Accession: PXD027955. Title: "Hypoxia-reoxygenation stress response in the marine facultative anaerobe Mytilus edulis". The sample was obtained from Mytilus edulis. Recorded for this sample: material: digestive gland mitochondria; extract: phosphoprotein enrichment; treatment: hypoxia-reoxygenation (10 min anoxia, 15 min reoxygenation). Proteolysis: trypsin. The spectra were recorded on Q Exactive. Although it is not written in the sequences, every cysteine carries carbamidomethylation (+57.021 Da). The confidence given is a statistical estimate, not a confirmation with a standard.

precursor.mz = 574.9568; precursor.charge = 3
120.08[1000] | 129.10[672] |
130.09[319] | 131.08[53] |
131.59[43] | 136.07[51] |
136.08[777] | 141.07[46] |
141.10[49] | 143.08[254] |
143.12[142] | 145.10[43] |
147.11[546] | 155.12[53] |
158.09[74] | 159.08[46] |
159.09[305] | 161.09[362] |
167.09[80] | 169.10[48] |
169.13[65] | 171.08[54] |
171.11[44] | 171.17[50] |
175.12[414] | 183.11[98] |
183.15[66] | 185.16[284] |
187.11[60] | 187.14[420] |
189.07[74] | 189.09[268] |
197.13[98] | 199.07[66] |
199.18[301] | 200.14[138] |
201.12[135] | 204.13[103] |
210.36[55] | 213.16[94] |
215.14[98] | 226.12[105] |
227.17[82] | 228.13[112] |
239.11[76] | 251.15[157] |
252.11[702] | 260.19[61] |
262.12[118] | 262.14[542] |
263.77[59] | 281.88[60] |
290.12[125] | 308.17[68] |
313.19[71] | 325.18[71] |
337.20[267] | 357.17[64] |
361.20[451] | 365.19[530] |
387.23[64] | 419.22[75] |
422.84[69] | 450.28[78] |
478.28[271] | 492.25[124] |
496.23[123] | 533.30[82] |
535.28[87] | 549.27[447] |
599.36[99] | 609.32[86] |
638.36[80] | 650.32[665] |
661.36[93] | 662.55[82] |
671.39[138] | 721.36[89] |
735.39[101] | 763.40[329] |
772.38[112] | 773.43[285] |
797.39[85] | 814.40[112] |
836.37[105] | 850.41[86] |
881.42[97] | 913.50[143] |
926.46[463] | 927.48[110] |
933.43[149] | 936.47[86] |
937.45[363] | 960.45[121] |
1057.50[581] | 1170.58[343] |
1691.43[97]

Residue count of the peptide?
The peptide is 16 residues long.

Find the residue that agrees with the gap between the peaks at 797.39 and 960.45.
The peaks are 163.06 apart, matching tyrosine (Y) with residue mass 163.06.

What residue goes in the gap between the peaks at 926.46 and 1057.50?
Observed difference: 131.04. Matching residue: methionine (M). Residue mass: 131.04.

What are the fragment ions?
{"y1": 147.11, "y2": 262.14, "y3": 361.20, "y4": 492.25, "y5": 549.27, "y6": 650.32, "y7": 763.40, "y8": 926.46, "y9": 1057.50, "y10": 1170.58, "b2": 189.09, "b8": 797.39, "b9": 960.45, "y1-H2O": 129.10, "y1-NH3": 130.09, "b2-H2O": 171.08, "a2": 161.09, "internal IGG": 228.13, "internal GGH": 252.11, "internal TGM": 290.12, "internal GHL": 308.17, "internal IGGH": 365.19, "imm. Y": 136.08}

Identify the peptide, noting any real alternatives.
STIGGHLMYLTGMVDK, probability 99%